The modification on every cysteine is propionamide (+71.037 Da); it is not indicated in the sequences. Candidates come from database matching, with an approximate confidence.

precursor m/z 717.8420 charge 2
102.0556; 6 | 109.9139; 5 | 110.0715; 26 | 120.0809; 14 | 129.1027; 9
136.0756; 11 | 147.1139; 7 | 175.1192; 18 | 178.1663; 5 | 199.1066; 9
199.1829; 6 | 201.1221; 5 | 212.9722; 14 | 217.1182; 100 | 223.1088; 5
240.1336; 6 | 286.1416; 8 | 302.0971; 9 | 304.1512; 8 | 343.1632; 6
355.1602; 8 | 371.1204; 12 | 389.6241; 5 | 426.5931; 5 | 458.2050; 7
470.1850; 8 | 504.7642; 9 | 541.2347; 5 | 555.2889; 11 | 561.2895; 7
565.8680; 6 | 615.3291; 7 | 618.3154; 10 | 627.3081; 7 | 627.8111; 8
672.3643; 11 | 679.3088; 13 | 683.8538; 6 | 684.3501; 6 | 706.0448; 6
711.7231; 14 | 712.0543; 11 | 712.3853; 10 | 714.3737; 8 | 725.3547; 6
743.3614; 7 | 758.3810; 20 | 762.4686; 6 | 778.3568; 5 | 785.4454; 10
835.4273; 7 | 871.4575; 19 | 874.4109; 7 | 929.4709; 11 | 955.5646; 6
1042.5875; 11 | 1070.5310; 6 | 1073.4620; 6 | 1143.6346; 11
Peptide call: DGESVALAMLGSSPT
Chance of being right: 0.90
PTMs: none
Mass error: -0.9 ppm
Cleavages seen: 5 of 14
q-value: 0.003
Protein's organism: Bos taurus
Observed mass: 1433.669 Da
Residues the ladder does not order: D1-E3, S4-A8, L10-S12, P14-T15
Peak identities:
102.0556; 6 y1-H2O | 109.9139; 5 none | 110.0715; 26 none | 120.0809; 14 none | 129.1027; 9 none
136.0756; 11 none | 147.1139; 7 none | 175.1192; 18 none | 178.1663; 5 none | 199.1066; 9 y2-H2O
199.1829; 6 none | 201.1221; 5 none | 212.9722; 14 none | 217.1182; 100 y2 | 223.1088; 5 none
240.1336; 6 none | 286.1416; 8 y3-H2O | 302.0971; 9 b3 | 304.1512; 8 y3 | 343.1632; 6 none
355.1602; 8 none | 371.1204; 12 b4-H2O | 389.6241; 5 none | 426.5931; 5 none | 458.2050; 7 none
470.1850; 8 b5-H2O | 504.7642; 9 none | 541.2347; 5 b6-H2O | 555.2889; 11 none | 561.2895; 7 y6
565.8680; 6 none | 615.3291; 7 none | 618.3154; 10 none | 627.3081; 7 none | 627.8111; 8 none
672.3643; 11 none | 679.3088; 13 none | 683.8538; 6 none | 684.3501; 6 none | 706.0448; 6 none
711.7231; 14 none | 712.0543; 11 none | 712.3853; 10 none | 714.3737; 8 none | 725.3547; 6 b8-H2O
743.3614; 7 b8 | 758.3810; 20 none | 762.4686; 6 none | 778.3568; 5 none | 785.4454; 10 none
835.4273; 7 none | 871.4575; 19 none | 874.4109; 7 b9 | 929.4709; 11 y10-H2O | 955.5646; 6 none
1042.5875; 11 none | 1070.5310; 6 none | 1073.4620; 6 none | 1143.6346; 11 none
Looks chimeric with: RQVSASELHTSGILGPETLR, charge 3, m/z 717.72; its peaks: y1 = 175.1192, b7 = 758.3810, y9 = 955.5646, y10 = 1042.5875, y11 = 1143.6346

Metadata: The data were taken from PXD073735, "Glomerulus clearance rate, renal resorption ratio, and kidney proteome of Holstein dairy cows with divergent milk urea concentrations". The material is from Bos taurus. Conditions of this sample: strain: German Holstein; material: kidney cortex and medulla; medium: total mixed ration, 15% crude protein. Enzyme: trypsin. Run on Q Exactive HF.